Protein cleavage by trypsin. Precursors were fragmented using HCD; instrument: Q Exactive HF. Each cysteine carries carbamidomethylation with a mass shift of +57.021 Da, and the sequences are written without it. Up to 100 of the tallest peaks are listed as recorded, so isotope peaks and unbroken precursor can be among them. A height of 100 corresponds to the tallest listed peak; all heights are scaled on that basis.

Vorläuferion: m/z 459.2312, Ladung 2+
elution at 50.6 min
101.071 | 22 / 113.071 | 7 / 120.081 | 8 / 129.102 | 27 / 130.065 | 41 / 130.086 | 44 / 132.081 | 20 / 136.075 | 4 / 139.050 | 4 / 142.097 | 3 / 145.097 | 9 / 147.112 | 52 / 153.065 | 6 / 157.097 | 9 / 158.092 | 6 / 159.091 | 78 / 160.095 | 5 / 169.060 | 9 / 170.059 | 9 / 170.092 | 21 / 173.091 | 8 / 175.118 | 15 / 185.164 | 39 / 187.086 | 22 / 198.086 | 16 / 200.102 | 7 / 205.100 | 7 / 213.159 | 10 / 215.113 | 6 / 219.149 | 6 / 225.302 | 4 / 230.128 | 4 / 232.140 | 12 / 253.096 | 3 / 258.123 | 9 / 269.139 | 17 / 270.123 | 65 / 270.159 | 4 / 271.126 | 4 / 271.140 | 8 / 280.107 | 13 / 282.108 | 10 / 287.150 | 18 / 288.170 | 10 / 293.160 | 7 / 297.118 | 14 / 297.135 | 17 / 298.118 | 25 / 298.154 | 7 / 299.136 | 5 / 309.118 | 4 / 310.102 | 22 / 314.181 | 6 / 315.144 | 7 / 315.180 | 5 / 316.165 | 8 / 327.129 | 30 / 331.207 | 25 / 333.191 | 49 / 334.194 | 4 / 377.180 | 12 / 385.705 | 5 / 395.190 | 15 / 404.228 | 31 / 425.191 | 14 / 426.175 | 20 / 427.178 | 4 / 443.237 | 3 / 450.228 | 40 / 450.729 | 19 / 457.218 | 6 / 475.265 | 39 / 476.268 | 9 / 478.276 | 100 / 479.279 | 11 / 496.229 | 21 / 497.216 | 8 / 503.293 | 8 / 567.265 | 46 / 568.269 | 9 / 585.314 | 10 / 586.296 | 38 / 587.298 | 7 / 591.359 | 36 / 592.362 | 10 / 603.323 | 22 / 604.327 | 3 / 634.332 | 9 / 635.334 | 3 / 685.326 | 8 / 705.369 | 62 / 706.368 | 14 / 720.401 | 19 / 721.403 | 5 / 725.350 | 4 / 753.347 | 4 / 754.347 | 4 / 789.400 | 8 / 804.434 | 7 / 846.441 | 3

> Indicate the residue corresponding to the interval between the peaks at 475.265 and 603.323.
gap=128.058; residue=glutamine (Q); residue mass=128.059

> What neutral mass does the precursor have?
Computed: 916.448 Da. Method: (m/z − 1.00728) × 2.

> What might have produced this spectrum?
QWQAAWK [strong]

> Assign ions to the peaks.
101.071 [a1], 129.102 [y1-H2O], 130.086 [y1-NH3], 147.112 [y1], 159.091 [imm(W)], 160.095 [imm(W) 13C], 271.140 [int(QAA)], 287.150 [a2], 297.135 [b2-H2O], 298.118 [b2-NH3], 315.144 [b2], 315.180 [y2-H2O], 316.165 [y2-NH3], 333.191 [y2], 334.194 [y2 13C], 404.228 [y3], 425.191 [b3-H2O], 426.175 [b3-NH3], 427.178 [b3-NH3 13C], 450.228 [parent-H2O(2+)], 450.729 [parent-H2O(2+) 13C], 457.218 [int(WQAA)], 475.265 [y4], 476.268 [y4 13C], 496.229 [b4-H2O], 497.216 [b4-NH3], 567.265 [b5-H2O], 568.269 [b5-H2O 13C], 586.296 [y5-NH3], 587.298 [y5-NH3 13C], 603.323 [y5], 604.327 [y5 13C], 753.347 [b6-H2O], 789.400 [y6]